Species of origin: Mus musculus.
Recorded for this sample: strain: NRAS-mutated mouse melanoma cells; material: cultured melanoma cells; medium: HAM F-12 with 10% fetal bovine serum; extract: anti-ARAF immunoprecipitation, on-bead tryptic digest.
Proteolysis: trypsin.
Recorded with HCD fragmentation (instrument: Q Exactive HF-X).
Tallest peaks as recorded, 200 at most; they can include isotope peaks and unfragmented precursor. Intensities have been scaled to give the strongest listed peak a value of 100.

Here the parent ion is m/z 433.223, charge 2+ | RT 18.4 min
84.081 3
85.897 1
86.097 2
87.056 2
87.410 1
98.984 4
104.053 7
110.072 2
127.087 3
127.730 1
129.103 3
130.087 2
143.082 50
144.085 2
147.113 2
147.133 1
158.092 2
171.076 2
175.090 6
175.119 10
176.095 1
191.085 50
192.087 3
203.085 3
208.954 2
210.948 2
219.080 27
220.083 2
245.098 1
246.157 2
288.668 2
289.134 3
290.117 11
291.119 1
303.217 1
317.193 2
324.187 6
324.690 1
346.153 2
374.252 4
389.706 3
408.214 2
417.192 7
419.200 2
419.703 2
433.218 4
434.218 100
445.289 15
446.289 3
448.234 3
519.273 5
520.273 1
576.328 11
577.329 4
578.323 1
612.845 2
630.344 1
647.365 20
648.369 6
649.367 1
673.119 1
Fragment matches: 147.113 is y1 +K | 303.217 is y2 +R | 374.252 is y3 +A | 445.289 is y4 +A | 576.328 is y5 +M | 288.668 is y5^2+ | 647.365 is y6 +A | 324.187 is y6^2+ | 389.706 is y7^2+ +M | 219.080 is b2 +SM | 290.117 is b3 +A | 129.103 is y1-18 | 130.087 is y1-17 | 630.344 is y6-17 | 191.085 is a2 | 143.082 is internal AA | 175.090 is internal MA-28 | 203.085 is internal MA | 84.081 is K-17 immonium | 104.053 is M immonium | 144.085 is internal AA M+1 | 176.095 is internal MA-28 M+1 | 192.087 is a2 M+1 | 220.083 is b2 M+1 | 291.119 is b3 M+1 | 324.690 is y6^2+ M+1 | 446.289 is y4 M+1 | 577.329 is y5 M+1 | 648.369 is y6 M+1 | 649.367 is y6 M+2
Possible peptides:
- SMAMAARK	confident, 99%
Calculated monoisotopic mass: 864.4310 Da
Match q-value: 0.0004
Protein: Myosin-9 (Myh9, Q8VDD5)
Observed mass: 864.431 Da
Stretches of unproven order: none